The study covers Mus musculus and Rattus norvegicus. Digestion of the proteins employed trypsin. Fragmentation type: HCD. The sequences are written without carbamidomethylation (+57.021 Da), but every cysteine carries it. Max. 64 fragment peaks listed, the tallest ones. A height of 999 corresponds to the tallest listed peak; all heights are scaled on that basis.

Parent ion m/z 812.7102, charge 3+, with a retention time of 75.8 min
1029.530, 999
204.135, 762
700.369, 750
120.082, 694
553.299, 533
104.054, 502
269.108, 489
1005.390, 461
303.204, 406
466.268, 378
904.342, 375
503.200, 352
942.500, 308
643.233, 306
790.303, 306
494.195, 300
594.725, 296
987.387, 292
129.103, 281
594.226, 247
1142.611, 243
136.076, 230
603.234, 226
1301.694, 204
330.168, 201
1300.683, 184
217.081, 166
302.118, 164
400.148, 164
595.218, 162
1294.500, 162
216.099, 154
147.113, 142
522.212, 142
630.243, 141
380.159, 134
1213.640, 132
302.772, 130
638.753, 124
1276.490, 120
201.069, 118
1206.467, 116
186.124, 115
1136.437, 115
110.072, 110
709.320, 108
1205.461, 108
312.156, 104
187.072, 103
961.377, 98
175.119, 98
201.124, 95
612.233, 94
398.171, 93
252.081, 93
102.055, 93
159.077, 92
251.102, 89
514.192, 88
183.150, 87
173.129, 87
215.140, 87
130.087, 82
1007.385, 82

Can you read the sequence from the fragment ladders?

For precursor m/z 812.7102 and charge 3+: neutral mass 2435.109 Da.

y fragments, read from the C-terminus, starting with one water and one proton (19.018):
y1 147.113: +128.095 = K
y2 204.135: +57.022 = G
y3 303.204: +99.069 = V
y4 466.268: +163.064 = Y
y5 553.299: +87.031 = S
y6 700.369: +147.070 = F
y8 942.500: +242.131 = maybe E + L/I, or K + N; order not shown
y9 1029.530: +87.030 = S
y10 1142.611: +113.081 = L/I
y11 1213.640: +71.029 = A
y12 1300.683: +87.043 = S
MH+ minus the last y ion: 1135.43 = a gap of unknown composition

b-ion series, N-terminus onward, starting at 1.007 (a proton):
b2 269.108: +268.101 = maybe H + M; order not shown
b3 400.148: +131.040 = M
b4 514.192: +114.044 = N
b5 643.233: +129.041 = E
b6 790.303: +147.070 = F
b7 904.342: +114.039 = N
b8 1005.390: +101.048 = T
b9 1136.437: +131.047 = M
b11 1294.500: +158.063 = maybe A + S, or G + T; order not shown

Together the steps give {268.101}MNEFNTMSALS{242.131}FSYVGK, with each open stretch written as its mass. Any L could be I.

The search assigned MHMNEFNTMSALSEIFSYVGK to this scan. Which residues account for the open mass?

MH weighs 268.099, for the gap of 268.101.
EI weighs 242.127, for the gap of 242.131.
The peptide's calculated mass is 2435.096 Da.

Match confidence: 99%
Peak labels: E immonium = 102.055, M immonium = 104.054, H immonium = 110.072, F immonium = 120.082, y(1)-H2O = 129.103, y(1)-NH3 = 130.087, Y immonium = 136.076, y(1) = 147.113, internal SA = 159.077, internal LS-CO = 173.129, y(2)-H2O = 186.124, internal LS = 201.124, y(2) = 204.135, internal NT = 216.099, internal SE = 217.081, internal SY = 251.102, b(2) = 269.108, y(3) = 303.204, internal LSE-H2O = 312.156, internal LSE = 330.168, internal FSY-H2O = 380.159, internal FSY = 398.171, b(3) = 400.148, y(4) = 466.268, b(8)-H2O²⁺ = 494.195, b(8)²⁺ = 503.200, b(4) = 514.192, y(5) = 553.299, b(10)-H2O²⁺ = 603.234, b(10)²⁺ = 612.233, b(11)-H2O²⁺ = 638.753, b(5) = 643.233, y(6) = 700.369, b(6) = 790.303, b(7) = 904.342, y(8) = 942.500, b(8)-H2O = 987.387, b(8) = 1005.390, y(9) = 1029.530, b(9) = 1136.437, y(10) = 1142.611, b(10)-H2O = 1205.461, b(10)-H2O+i = 1206.467, y(11) = 1213.640, b(11)-H2O = 1276.490, b(11) = 1294.500, y(12) = 1300.683, y(12)+i = 1301.694